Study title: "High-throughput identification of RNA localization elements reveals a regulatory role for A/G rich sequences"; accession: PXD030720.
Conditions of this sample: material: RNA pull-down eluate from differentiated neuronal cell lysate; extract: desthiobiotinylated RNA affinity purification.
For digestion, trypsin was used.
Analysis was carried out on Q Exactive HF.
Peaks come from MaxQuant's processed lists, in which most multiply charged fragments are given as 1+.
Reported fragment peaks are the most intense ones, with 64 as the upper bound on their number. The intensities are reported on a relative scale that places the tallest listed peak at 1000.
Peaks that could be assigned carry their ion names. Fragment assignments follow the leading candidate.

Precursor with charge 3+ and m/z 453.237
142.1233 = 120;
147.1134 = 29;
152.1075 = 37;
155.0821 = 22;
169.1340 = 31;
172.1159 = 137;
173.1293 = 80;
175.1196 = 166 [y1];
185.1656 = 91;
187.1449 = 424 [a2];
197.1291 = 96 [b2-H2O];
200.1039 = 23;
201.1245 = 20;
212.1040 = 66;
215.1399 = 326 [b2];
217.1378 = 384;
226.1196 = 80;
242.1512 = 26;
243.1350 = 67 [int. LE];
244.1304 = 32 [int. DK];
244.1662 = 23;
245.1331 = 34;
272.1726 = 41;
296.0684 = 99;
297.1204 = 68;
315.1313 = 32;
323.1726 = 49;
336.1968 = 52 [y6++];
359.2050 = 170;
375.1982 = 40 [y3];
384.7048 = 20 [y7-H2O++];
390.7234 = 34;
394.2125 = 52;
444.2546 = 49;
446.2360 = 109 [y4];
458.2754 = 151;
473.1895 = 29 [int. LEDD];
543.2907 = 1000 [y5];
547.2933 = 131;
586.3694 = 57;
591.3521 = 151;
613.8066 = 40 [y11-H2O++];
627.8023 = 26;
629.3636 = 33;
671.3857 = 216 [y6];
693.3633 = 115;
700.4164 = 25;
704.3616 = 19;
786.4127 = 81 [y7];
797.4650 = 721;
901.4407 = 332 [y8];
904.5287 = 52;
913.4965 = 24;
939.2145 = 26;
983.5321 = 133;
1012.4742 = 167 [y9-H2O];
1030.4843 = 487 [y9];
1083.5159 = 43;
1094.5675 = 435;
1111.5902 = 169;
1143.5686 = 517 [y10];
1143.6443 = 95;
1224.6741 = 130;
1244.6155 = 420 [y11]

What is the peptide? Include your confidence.
- LTLEDDKPAAER | firm

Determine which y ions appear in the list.
y1, y3, y4, y5, y6, y7, y8, y9, y10 and y11.

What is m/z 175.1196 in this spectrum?
The peak at m/z 175.1196 is assigned to y1, which represents the last residue (R), charge 1+.